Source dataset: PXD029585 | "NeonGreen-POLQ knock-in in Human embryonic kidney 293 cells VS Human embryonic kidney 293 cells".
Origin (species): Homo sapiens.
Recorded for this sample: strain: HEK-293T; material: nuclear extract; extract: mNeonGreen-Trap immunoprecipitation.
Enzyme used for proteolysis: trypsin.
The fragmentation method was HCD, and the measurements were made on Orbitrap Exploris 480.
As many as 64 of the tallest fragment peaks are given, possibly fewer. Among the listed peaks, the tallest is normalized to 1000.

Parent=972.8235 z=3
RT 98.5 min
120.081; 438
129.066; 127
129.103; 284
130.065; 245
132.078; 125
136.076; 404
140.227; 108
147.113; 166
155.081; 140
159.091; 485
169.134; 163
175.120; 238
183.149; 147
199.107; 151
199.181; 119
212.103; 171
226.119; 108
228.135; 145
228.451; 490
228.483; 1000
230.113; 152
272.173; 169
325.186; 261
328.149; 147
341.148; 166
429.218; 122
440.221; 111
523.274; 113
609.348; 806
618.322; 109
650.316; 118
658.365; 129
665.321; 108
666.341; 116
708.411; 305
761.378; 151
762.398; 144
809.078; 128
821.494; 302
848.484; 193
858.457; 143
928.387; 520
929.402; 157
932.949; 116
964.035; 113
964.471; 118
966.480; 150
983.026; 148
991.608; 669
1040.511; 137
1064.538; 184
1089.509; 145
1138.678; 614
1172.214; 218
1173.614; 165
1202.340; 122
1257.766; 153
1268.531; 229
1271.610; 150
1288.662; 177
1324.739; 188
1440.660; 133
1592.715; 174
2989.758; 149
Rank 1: TPEPESSEAPQDPLNWFGILVPHSLR
Assignment confidence: 0.90
Alternative assignments: n/a
PTMs: none; Calculated mass: 2915.4454 Da; Mass error: +1.1 ppm; Intensity explained: 43%; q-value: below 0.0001; Observed mass: 2915.449 Da
Peak labels: 609.348 is y5; 991.608 is y9; 1138.678 is y10; 928.387 is b9; 159.091 is immonium W; 120.081 is immonium F; 708.411 is y6; 821.494 is y7; 325.186 is int(PLN); 175.120 is y1; 1268.531 is b12; 1324.739 is y11; 1592.715 is b15; 341.148 is int(PQD); 1173.614 is y21-NH3++; 199.107 is b2; 1271.610 is b23++; 328.149 is b3; 665.321 is int(PQDPLN)